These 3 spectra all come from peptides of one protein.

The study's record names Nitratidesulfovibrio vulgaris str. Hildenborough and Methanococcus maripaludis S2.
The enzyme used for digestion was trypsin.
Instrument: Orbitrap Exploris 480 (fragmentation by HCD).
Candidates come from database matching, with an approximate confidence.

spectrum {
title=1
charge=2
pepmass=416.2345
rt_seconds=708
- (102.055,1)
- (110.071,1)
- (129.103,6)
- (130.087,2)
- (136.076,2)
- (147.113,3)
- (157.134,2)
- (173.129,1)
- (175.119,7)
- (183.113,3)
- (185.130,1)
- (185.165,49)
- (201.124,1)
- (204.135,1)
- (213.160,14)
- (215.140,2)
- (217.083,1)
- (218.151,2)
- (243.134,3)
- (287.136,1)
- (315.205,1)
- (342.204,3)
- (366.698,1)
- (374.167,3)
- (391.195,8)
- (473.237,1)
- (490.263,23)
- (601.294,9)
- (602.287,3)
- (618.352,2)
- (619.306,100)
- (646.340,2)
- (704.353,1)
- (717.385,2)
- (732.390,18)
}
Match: VIEVSER
Confidence: high, 98%
Annotation: 102.055 immonium E, 175.119 y1, 185.165 a2, 213.160 b2, 215.140 internal IE-28, 217.083 internal SE, 243.134 internal IE, 287.136 y2-17, 342.204 b3, 366.698 y6^2, 374.167 y3-17, 391.195 y3, 473.237 y4-17, 490.263 y4, 601.294 y5-18, 619.306 y5, 732.390 y6

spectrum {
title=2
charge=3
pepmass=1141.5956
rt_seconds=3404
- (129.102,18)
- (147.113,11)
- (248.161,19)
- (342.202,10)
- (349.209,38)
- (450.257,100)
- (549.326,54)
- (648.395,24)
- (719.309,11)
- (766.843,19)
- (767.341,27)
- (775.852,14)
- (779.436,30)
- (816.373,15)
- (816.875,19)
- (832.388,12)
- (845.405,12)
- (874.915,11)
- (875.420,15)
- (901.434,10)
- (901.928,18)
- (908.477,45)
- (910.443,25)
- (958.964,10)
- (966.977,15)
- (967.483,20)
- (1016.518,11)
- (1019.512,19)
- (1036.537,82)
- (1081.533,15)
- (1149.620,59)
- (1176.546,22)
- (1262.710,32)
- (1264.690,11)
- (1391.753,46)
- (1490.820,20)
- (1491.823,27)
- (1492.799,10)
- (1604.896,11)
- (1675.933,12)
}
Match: IMKENTDMNVSAESVVALVEILQEMVVTTTK
Confidence: high, 99%
Annotation: 129.102 y1-18, 147.113 y1, 248.161 y2, 342.202 internal LVE, 349.209 y3, 450.257 y4, 549.326 y5, 648.395 y6, 766.843 b14-18^2, 767.341 b14-17^2, 775.852 b14^2, 779.436 y7, 816.373 b15-18^2, 816.875 b15-17^2, 832.388 b7, 874.915 b16^2, 875.420 b16^2 13C, 901.434 b17-18^2, 901.928 b17-17^2, 908.477 y8, 910.443 b17^2, 966.977 b18^2, 967.483 b18^2 13C, 1016.518 b19^2, 1019.512 y9-17, 1036.537 y9, 1149.620 y10, 1176.546 b10, 1262.710 y11, 1391.753 y12, 1490.820 y13, 1491.823 y13 13C

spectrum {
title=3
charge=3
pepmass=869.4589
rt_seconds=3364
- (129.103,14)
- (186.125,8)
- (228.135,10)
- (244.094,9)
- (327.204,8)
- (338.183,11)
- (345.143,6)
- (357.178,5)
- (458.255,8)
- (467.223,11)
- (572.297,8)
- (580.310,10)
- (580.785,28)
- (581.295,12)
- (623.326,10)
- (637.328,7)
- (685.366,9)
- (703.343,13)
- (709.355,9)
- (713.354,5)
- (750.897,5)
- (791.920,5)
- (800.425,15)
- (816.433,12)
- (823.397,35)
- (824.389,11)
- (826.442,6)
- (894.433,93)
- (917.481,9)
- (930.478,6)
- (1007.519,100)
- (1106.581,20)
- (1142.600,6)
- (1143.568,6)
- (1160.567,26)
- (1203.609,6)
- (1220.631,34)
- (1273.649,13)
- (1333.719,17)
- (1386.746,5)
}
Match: TEKVNMLTNEILNVIANELERY
Confidence: high, 99%
Annotation: 228.135 internal LN, 244.094 internal NE, 327.204 internal LNV, 338.183 y2, 345.143 internal TNE, 357.178 internal NEI, 467.223 y3, 580.310 y4, 580.785 b10^2, 637.328 b11^2, 703.343 b6, 709.355 y5, 750.897 b13^2, 791.920 b14-17^2, 800.425 b14^2, 816.433 b7, 823.397 y6, 894.433 y7, 917.481 b8, 1007.519 y8, 1106.581 y9, 1160.567 b10, 1203.609 y10-17, 1220.631 y10, 1273.649 b11, 1333.719 y11, 1386.746 b12

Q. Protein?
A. Transcription factor CBF/NF-Y/archaeal histone:Histone-fold/TFIID-TAF/NF-Y domain (MMP1015, Q6LYH6, Methanococcus maripaludis).

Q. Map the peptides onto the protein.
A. IMKENTDMNVSAESVVALVEILQEMVVTTTK (23-53), VIEVSER (84-90), TEKVNMLTNEILNVIANELERY (91-112).

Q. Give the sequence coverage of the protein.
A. 60 of the 112 residues, or 54%.